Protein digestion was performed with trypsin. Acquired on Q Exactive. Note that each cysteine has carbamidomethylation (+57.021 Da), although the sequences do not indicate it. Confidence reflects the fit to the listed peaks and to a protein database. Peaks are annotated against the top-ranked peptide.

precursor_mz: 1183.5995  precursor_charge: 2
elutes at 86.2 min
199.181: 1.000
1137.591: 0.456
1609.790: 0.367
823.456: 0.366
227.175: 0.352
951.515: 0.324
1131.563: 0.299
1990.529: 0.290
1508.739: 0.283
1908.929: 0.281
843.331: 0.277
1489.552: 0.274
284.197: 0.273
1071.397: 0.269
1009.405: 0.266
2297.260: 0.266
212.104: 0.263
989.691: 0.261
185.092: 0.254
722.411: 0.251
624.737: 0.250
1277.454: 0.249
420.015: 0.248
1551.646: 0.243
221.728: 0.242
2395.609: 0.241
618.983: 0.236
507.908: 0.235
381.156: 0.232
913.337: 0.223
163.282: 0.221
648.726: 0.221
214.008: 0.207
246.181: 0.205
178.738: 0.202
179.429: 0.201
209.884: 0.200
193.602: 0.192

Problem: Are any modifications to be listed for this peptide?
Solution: None.

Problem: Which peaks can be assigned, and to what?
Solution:
a2 199.18
b2 227.18
y2 246.18
b3 284.20
y6 722.41
y7 823.46
y8 951.52
y9 1137.59
y12 1508.74
y13 1609.79
y16 1908.93

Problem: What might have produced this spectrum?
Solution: LIGSSPTTTDQQWQTTLDFVK
Certainty: 99%

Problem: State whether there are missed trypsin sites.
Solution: Zero missed sites.

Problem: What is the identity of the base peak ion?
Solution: mz=199.181; ion=a2; description=the first 2 residues (LI), charge 1+, minus CO

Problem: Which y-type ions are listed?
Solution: y2, y6, y7, y8, y9, y12, y13 and y16.

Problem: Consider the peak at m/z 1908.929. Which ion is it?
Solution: The annotation at m/z 1908.929 is y16, which stands for the last 16 residues (PTTTDQQWQTTLDFVK), charge 1+.